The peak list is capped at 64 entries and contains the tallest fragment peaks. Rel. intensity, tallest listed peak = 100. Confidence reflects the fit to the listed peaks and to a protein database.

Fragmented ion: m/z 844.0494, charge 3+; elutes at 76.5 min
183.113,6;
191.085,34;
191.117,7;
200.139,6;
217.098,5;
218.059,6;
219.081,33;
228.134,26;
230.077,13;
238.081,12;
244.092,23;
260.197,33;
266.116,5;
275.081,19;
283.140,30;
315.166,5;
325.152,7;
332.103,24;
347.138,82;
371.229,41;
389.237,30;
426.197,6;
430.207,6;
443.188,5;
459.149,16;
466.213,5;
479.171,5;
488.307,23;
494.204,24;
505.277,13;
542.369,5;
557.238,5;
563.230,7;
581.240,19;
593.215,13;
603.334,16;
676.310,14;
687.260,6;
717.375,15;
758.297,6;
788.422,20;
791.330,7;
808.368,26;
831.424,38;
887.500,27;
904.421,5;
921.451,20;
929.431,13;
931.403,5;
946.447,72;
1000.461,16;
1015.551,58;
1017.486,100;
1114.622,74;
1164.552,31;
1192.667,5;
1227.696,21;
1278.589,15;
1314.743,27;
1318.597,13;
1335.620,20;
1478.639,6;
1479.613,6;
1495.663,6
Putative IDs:
* M(ox)AQFSLNLNC(cam)GNFADNNDVELK | high
Modified residues: oxidation on M1 and carbamidomethylation on C10
Calculated mass: 2529.1264 Da
Protein: Reelin (DPMN_004902, A0A9D4RW06)
Species: Dreissena polymorpha
Stretches of unproven order: M1-A2, L6-N7, L21-K22
Peaks accounted for: y2 = 260.197; y3 = 389.237; y4 = 488.307; y5 = 603.334; y6 = 717.375; y7 = 831.424; y8 = 946.447; y9 = 1017.486; y10 = 1164.552; y11 = 1278.589; y12 = 1335.620; y13 = 1495.663; b2 = 219.081; b3 = 347.138; b4 = 494.204; b5 = 581.240; b7 = 808.368; b8 = 921.451; y3-H2O = 371.229; y8-NH3 = 929.431; y9-NH3 = 1000.461; y12-NH3 = 1318.597; y13-NH3 = 1478.639; b3-CH4SO = 283.140; b4-CH4SO = 430.207; b5-H2O = 563.230; b6-H2O = 676.310; b7-NH3 = 791.330; b8-NH3 = 904.421; a2 = 191.085; a4 = 466.213; int LN-CO = 200.139; int C(cam)G = 218.059; int LN = 228.134; int DN = 230.077; int NC(cam) = 275.081; int SLN = 315.166; int NC(cam)G = 332.103; int NNDV = 443.188; int DNND = 459.149; int C(cam)GNF = 479.171

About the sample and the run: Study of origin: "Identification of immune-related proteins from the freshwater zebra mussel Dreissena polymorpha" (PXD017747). Taxon: Dreissena polymorpha. Proteins were subjected to digestion with trypsin. Instrument = Q Exactive HF.